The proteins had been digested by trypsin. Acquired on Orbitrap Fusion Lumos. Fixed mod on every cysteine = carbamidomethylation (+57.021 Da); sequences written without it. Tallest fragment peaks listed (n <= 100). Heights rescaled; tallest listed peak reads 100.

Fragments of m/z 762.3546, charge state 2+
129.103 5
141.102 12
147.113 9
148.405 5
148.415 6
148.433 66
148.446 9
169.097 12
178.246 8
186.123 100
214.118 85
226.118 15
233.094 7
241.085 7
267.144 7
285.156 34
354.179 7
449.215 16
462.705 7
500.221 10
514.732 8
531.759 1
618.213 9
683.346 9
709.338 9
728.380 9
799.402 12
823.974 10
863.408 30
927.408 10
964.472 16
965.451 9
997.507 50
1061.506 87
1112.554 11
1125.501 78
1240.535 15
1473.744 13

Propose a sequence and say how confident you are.
NVANPTAM[Oxidation]M[Oxidation]LCAAK
Confidence: secure, 99%

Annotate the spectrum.
147.11  y1+
449.22  y4+
709.34  y6+
927.41  y8+
514.73  y9++
1125.50  y10+
214.12  b2+
285.16  b3+
129.10  y1-H2O+
863.41  y8-CH4SO+
1061.51  y10-CH4SO+
267.14  b3-H2O+
186.12  a2+